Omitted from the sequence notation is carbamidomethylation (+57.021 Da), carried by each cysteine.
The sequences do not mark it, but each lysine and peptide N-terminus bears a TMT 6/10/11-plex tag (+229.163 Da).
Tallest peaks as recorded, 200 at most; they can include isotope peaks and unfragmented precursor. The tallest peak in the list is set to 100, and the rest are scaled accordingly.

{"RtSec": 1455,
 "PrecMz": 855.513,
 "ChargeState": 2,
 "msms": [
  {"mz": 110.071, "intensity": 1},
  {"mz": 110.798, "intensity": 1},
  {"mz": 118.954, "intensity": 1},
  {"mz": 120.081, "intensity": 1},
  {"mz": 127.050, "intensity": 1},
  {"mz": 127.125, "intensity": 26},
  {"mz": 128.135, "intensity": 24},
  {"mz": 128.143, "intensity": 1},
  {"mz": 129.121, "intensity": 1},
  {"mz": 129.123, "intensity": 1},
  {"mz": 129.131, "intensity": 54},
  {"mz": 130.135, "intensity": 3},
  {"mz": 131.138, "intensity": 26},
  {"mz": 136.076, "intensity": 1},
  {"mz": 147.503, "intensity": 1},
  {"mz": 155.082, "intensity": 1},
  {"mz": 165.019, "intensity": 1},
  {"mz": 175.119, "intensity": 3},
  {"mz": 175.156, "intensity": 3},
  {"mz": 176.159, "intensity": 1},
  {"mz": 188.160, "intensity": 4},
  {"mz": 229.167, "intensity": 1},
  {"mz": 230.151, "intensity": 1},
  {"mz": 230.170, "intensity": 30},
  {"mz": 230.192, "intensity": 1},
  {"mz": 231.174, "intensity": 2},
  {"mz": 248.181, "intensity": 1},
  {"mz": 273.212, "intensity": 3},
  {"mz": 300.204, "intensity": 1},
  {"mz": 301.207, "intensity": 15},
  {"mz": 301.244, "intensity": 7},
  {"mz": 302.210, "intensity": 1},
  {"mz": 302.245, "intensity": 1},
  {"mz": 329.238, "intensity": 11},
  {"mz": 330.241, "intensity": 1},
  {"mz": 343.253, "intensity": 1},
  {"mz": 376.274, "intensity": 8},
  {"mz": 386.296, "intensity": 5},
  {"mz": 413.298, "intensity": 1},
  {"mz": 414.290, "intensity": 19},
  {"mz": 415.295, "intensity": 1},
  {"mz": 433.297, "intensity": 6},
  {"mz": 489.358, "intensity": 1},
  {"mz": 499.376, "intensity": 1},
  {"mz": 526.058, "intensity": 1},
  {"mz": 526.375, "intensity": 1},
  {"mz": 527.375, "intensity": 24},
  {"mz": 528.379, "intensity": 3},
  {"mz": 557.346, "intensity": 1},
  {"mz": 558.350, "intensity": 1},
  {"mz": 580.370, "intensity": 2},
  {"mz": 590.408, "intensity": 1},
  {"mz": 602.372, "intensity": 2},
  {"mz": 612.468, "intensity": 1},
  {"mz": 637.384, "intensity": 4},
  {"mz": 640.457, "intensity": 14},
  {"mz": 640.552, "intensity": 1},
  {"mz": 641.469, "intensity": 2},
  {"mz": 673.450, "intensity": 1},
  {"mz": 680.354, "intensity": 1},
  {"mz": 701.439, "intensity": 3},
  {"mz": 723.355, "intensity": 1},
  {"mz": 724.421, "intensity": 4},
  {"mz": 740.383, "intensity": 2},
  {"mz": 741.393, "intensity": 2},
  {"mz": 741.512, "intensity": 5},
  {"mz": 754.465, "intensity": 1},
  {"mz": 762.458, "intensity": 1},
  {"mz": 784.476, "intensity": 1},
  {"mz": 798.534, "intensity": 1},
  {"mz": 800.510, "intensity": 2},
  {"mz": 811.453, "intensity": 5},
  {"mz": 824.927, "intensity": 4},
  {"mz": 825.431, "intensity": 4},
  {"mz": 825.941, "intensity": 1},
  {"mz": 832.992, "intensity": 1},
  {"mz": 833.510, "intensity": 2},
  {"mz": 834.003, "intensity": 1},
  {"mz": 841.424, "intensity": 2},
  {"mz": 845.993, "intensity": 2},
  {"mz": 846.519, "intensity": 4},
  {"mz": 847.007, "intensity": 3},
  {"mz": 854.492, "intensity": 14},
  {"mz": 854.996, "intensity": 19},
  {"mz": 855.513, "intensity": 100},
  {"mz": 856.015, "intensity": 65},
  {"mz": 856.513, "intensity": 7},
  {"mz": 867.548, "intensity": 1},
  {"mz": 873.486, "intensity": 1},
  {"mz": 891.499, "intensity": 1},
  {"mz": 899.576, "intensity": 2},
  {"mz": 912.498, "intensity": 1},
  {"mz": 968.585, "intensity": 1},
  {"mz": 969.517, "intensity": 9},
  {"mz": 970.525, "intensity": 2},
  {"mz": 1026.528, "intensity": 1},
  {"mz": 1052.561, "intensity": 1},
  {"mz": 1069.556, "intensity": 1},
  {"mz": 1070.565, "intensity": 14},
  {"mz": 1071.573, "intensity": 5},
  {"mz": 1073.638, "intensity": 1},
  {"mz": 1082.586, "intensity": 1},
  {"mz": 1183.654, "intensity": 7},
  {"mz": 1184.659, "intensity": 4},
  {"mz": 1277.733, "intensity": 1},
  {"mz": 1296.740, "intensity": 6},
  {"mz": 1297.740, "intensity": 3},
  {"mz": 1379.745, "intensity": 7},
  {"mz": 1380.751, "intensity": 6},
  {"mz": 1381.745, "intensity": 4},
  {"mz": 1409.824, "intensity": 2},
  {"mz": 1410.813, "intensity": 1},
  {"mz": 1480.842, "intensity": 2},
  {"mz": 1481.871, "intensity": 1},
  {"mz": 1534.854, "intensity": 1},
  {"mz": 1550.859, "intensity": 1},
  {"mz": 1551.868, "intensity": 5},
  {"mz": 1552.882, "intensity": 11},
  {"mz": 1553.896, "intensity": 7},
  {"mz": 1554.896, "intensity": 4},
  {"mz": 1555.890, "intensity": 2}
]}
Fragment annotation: 376.274 = y1, 433.297 = y2, 580.370 = y3, 637.384 = y4, 724.421 = y5, 811.453 = y6, 912.498 = y7, 969.517 = y8, 1070.565 = y9, 1183.654 = y10, 1296.740 = y11, 1409.824 = y12, 301.207 = b1, 414.290 = b2, 527.375 = b3, 640.457 = b4, 741.512 = b5, 798.534 = b6, 899.576 = b7, 1073.638 = b9, 1277.733 = b11, 1052.561 = y9-H2O, 968.585 = b8-H2O, 273.212 = a1, 386.296 = a2, 499.376 = a3, 612.468 = a4, 846.519 = precursor-H2O^2, 847.007 = precursor-NH3^2, 855.513 = precursor^2, 120.081 = immonium F, 230.170 = whole tag, 127.125 = tag reporter, 128.135 = tag reporter, 129.131 = tag reporter, 130.135 = tag reporter, 131.138 = tag reporter, 231.174 = whole tag+i, 302.210 = b1+i, 415.295 = b2+i, 528.379 = b3+i, 856.015 = precursor^2+i, 856.513 = precursor^2+2i, 970.525 = y8+i, 1071.573 = y9+i, 1184.659 = y10+i, 1297.740 = y11+i
Best candidate: AILITGTSSGFGK (confidence 0.99)
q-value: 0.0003 | Observed mass: 1709.011 Da | Order taken from the database: none

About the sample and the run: The sample was sourced from Qipengyuania flava. The sample was digested using trypsin. MS instrument: Q Exactive Plus | fragmentation: HCD.